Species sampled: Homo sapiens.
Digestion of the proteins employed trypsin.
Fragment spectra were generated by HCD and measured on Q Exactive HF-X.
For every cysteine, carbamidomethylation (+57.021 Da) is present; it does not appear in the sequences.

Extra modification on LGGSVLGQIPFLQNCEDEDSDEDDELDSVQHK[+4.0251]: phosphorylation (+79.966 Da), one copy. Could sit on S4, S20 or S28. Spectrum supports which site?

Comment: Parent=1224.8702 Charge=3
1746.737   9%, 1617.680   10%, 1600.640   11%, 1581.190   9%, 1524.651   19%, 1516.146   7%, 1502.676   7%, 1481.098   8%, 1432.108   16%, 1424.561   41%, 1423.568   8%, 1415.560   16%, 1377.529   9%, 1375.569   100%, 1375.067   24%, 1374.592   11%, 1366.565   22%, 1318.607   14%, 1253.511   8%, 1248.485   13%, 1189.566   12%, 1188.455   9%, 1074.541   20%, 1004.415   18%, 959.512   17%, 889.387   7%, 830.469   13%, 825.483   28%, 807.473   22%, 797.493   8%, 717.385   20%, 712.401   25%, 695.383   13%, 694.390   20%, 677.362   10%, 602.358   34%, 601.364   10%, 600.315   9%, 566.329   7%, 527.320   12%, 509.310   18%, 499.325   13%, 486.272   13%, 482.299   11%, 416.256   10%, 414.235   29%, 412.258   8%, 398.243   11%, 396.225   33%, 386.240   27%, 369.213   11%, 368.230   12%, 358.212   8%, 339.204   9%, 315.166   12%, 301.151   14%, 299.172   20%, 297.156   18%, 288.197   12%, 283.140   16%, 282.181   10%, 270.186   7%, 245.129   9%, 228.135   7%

It is S20, and not S28, that fits y5 at 602.358, y6 at 717.385 and y9 at 1074.541. b5 at 414.235, b9 at 825.483 and y23++ at 1424.561 can be matched with the modification on S20, but not with it on S4. The modification is located at S20, i.e. LGGSVLGQIPFLQNCEDEDS[+79.9663]DEDDELDSVQHK[+4.0251].

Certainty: very high, 99%
Fragment assignments:
- y2, 288.197
- y3, 416.256
- y5, 602.358
- y6, 717.385
- y7, 830.469
- y8, 959.512
- y9, 1074.541
- y10, 1189.566
- y11, 1318.607
- y13, 1600.640
- y23++, 1424.561
- y24++, 1481.098
- b3, 228.135
- b4, 315.166
- b5, 414.235
- b6, 527.320
- b8, 712.401
- b9, 825.483
- y2-H2O, 270.186
- y3-H2O, 398.243
- y14-H3PO4, 1617.680
- y15-H3PO4, 1746.737
- y21-H3PO4++, 1253.511
- y23-H3PO4++, 1375.569
- y23-H2O++, 1415.560
- y24-H3PO4++, 1432.108
- y26-H3PO4++, 1524.651
- y27-H3PO4++, 1581.190
- b4-H2O, 297.156
- b5-H2O, 396.225
- b6-H2O, 509.310
- b7-H2O, 566.329
- b8-H2O, 694.390
- b9-H2O, 807.473
- a5, 386.240
- a6, 499.325
- a9, 797.493
- int. PF, 245.129
- int. LGQ, 299.172
- int. GGSV, 301.151
- int. QIP, 339.204
- int. IPF, 358.212
- int. LGQI, 412.258
- int. QIPF, 486.272
- int. PFLQN, 600.315